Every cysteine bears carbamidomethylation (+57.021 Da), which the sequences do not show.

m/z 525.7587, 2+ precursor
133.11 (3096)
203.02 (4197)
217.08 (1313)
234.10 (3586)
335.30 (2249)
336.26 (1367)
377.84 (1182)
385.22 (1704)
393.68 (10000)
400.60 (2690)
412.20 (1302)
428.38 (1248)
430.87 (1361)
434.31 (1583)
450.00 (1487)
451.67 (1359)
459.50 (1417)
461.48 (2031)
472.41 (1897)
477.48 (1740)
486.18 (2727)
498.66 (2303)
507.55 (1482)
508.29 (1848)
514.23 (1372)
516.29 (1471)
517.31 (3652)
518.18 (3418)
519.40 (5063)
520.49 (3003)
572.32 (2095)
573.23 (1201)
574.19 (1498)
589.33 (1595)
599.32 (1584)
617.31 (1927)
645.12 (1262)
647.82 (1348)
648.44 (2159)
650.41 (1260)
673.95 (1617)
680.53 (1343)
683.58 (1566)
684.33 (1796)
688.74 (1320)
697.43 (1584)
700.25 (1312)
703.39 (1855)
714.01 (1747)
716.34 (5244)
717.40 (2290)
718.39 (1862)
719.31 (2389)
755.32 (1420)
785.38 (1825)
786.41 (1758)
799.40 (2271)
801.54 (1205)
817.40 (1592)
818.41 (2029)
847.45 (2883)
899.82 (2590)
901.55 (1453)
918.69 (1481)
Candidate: GPFTDVVTTN (near certain, 99%)
Modifications: none
Cleavages seen: 5 of 9
Neutral mass: 1049.503 Da
Termini: one end was not made by the enzyme
Residues whose order the peaks leave open: G1-T4, D5-V6
Interpreted peaks: 133.11 y1, 217.08 y2-17, 234.10 y2, 335.30 y3, 385.22 b4-18, 434.31 y4, 516.29 y5-17, 599.32 b6-18, 617.31 b6, 648.44 y6, 716.34 b7, 717.40 b7 isotope, 799.40 b8-18, 817.40 b8

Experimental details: Sample: Homo sapiens. Experimental condition: strain: HEK293 Flp-In T-REx; material: centrosome-nucleus complexes; extract: streptavidin pull-down (BioID). The digest was prepared with trypsin. Fragmentation was carried out by CID, with Orbitrap Fusion as the instrument. Fragment m/z values are accurate only to about 0.5.